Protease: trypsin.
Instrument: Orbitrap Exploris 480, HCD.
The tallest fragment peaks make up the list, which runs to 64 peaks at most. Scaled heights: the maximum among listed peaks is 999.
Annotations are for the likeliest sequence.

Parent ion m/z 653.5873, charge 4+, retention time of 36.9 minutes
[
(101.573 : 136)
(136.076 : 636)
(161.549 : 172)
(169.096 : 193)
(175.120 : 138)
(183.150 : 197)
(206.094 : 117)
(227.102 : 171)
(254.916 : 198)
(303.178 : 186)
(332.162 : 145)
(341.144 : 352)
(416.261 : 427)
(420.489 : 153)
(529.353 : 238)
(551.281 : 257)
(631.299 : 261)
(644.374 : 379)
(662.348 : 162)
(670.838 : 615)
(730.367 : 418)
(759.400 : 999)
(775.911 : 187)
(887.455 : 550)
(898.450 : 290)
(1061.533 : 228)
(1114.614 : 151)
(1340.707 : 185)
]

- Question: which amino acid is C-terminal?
  Arginine (R).

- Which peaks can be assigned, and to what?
  Imm-Y at 136.08; internal PA at 169.10; y1 at 175.12; internal PE at 227.10; y2 at 303.18; internal PAY at 332.16; internal PEN at 341.14; y3 at 416.26; y4 at 529.35; internal PLPEN at 551.28; b5 at 631.30; y5 at 644.37; y11 2+ at 670.84; b6 at 730.37; y6 at 759.40; y13 2+ at 775.91; y7 at 887.46; b8 at 898.45; b9 at 1061.53; y11 at 1340.71

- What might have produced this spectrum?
  1. MKGWQVPAYPLPENLQDDIIQR (99%)

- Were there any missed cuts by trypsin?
  1 in total, after K2.